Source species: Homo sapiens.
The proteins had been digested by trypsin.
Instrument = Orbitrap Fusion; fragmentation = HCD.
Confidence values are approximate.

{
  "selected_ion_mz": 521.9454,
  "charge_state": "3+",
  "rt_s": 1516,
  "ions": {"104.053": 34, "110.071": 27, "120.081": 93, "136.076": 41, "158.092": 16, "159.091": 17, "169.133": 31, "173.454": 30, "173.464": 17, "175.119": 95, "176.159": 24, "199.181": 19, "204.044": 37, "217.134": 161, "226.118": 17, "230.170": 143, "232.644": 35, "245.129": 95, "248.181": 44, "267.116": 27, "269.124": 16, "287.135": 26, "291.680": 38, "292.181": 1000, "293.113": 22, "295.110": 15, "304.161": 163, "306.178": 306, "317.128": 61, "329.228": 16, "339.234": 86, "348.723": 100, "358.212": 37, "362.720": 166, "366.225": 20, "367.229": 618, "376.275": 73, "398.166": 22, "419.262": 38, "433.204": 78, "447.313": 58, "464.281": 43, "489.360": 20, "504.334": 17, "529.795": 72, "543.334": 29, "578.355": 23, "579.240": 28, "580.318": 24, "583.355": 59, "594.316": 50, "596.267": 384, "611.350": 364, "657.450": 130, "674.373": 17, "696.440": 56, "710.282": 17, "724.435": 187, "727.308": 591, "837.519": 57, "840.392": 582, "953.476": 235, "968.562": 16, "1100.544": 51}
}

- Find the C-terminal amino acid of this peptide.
  R (arginine).

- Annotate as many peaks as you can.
  104.053: Imm-M; 110.071: Imm-H; 120.081: Imm-F; 136.076: Imm-Y; 158.092: y(1)-NH3; 175.119: y(1); 217.134: int. PF-CO; 230.170: tag ion; 232.644: b(2)²⁺; 245.129: int. PF; 267.116: int. MY-CO; 287.135: y(2)-NH3; 293.113: int. YE; 295.110: int. MY; 304.161: y(2); 306.178: b(3)²⁺; 339.234: a(1); 358.212: int. PFI; 362.720: b(4)²⁺; 367.229: b(1); 419.262: b(5)²⁺; 433.204: y(3); 464.281: b(2); 579.240: y(4)-NH3; 583.355: a(3); 596.267: y(4); 611.350: b(3); 696.440: a(4); 710.282: y(5)-NH3; 724.435: b(4); 727.308: y(5); 837.519: b(5); 840.392: y(6); 953.476: y(7); 968.562: b(6); 1100.544: y(8)

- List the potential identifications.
  1) [TMT6plex]-HPFILMYEER (confident, 99%)

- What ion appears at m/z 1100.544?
  m/z 1100.544 is due to y(8), that is, the last 8 residues (FILMYEER), charge 1+.

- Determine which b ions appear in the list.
  b1, b2, b3, b4, b5 and b6.

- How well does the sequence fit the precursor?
  The calculated m/z is 521.9446, so the error is +1.6 ppm.

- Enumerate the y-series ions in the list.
  y1, y2, y3, y4, y5, y6, y7 and y8.